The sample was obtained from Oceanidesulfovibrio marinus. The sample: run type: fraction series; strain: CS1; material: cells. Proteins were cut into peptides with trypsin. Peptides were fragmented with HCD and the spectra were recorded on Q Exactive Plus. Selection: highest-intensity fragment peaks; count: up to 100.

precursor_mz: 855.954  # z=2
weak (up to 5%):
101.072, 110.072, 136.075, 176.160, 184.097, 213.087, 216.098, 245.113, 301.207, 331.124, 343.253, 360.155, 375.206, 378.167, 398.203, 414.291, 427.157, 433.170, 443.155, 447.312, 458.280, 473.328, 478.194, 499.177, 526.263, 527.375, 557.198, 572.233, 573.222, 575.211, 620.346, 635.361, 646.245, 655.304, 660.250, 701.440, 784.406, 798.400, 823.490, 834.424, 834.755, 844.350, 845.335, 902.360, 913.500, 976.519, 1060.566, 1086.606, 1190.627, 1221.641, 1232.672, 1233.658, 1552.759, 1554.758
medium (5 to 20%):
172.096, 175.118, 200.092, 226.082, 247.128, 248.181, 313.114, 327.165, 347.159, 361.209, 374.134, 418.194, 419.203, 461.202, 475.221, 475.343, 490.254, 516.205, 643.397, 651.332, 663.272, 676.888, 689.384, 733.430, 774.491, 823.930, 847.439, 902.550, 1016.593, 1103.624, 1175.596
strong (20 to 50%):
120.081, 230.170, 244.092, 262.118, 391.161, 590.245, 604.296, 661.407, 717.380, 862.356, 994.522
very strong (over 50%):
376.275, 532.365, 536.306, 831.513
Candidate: (+229.16)-MENIPVFN(+0.98)C(+57.02)K(+229.16)
Probability correct: 0.99
PTMs: a TMT 6/10/11-plex tag on the N-terminus, deamidation on N8, carbamidomethylation on C9 and a TMT 6/10/11-plex tag on K10; Calculated monoisotopic mass: 1709.8886 Da; Intensity explained: 35%; Cleavages seen: 8 of 9; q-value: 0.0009; Protein's organism: Oceanidesulfovibrio marinus; Precursor neutral mass: 1709.893 Da
Peak assignments: 120.081 is immonium F, 230.170 is tag ion, 361.209 is b1, 376.275 is y1, 490.254 is b2, 536.306 is y2, 604.296 is b3, 651.332 is y3, 689.384 is a4, 717.380 is b4, 798.400 is y4, 847.439 is p-NH3 2+, 913.500 is b6, 994.522 is y6, 1060.566 is b7, 1175.596 is b8, 1221.641 is y8